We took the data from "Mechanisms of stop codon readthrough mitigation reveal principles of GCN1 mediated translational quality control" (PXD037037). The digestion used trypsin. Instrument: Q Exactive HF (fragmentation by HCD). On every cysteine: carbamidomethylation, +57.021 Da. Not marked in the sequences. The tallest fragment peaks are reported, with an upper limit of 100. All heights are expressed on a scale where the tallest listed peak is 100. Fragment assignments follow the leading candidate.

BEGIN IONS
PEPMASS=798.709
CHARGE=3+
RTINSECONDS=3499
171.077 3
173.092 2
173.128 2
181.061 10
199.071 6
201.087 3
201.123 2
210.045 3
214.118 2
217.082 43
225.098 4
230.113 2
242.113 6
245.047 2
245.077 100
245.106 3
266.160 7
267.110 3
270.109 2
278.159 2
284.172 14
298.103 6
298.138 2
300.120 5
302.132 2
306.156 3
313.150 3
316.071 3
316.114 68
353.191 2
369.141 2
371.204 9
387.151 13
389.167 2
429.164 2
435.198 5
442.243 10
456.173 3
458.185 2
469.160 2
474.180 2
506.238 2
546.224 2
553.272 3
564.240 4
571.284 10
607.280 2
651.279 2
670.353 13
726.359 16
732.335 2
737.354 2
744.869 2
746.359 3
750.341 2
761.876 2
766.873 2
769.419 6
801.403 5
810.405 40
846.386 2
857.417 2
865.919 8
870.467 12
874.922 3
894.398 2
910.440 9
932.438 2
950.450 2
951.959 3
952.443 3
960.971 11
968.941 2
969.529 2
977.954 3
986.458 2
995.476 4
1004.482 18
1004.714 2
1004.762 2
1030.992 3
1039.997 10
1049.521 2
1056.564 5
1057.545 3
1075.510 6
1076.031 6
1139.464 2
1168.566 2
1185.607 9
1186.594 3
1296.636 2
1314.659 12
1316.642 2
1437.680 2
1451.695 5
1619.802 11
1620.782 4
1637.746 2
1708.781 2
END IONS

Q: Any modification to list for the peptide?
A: No reportable modification.

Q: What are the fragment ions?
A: 284.172 y2 +HK; 371.204 y3 +S; 442.243 y4 +A; 571.284 y5 +E; 670.353 y6 +V; 769.419 y7 +V; 870.467 y8 +T; 969.529 y9 +V; 1056.564 y10 +S; 1185.607 y11 +E; 1314.659 y12 +E; 1451.695 y13 +H; 726.359 y13++; 761.876 y14++ +A; 1619.802 y15 +P; 810.405 y15++; 874.922 y16++ +E; 910.440 y17++ +A; 960.971 y18++ +T; 1004.482 y19++ +S; 1039.997 y20++ +A; 1075.510 y21++ +A; 245.077 b2 +DE; 316.114 b3 +A; 387.151 b4 +A; 474.180 b5 +S; 266.160 y2-H2O; 353.191 y3-H2O; 553.272 y5-H2O; 1168.566 y11-NH3; 1296.636 y12-H2O; 801.403 y15-H2O++; 865.919 y16-H2O++; 951.959 y18-H2O++; 952.443 y18-NH3++; 995.476 y19-H2O++; 1030.992 y20-H2O++; 298.103 b3-H2O; 369.141 b4-H2O; 456.173 b5-H2O; 217.082 a2; 173.092 int(TA); 173.128 int(VT-CO); 201.087 int(EA); 201.123 int(VT); 225.098 int(SH); 230.113 int(AAS); 267.110 int(HE); 298.138 int(AEP); 302.132 int(TAE); 306.156 int(PAH); 389.167 int(STAE); 435.198 int(EPAH); 564.240 int(PAHEE)

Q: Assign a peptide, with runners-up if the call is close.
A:
1. DEAASTAEPAHEESVTVVEASHK (confident)

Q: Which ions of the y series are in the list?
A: y2, y3, y4, y5, y6, y7, y8, y9, y10, y11, y12, y13, y14, y15, y16, y17, y18, y19, y20 and y21.

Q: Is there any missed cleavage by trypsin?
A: There are none.

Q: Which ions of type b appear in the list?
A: b2, b3, b4 and b5.

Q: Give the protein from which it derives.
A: 32 kDa GBP (lec-2, Q20684, Caenorhabditis elegans), residues 771 to 793.